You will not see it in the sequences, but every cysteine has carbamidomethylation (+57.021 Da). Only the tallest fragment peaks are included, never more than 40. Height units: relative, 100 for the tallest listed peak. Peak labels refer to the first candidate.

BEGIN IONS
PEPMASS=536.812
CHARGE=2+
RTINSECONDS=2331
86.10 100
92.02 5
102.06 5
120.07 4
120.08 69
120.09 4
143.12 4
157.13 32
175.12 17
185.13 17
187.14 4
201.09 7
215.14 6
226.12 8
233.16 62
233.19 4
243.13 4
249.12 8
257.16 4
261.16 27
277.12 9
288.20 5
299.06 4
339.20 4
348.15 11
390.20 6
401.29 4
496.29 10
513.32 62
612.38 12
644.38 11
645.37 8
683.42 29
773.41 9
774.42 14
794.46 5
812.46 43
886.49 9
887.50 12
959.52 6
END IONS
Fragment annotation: 86.10 imm L/I; 102.06 imm E; 120.08 imm F; 175.12 y(1); 201.09 EA internal; 226.12 PQ internal; 233.16 a(2); 249.12 FE-CO internal; 257.16 y(4)^2+; 261.16 b(2); 277.12 FE internal; 288.20 y(2); 339.20 PQL internal; 348.15 FEA internal; 390.20 b(3); 496.29 y(4)-NH3; 513.32 y(4); 612.38 y(5); 683.42 y(6); 794.46 y(7)-H2O; 812.46 y(7)
Candidates:
- LFEAVPQLR, 0.99
Modifications: none | Theoretical neutral mass: 1071.6077 Da | Intensity explained: 76%

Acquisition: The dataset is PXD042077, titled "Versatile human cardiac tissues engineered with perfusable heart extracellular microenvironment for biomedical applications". Taxon: Sus scrofa domesticus. Peptides were produced with trypsin as the protease. Acquired on Q Exactive HF with HCD.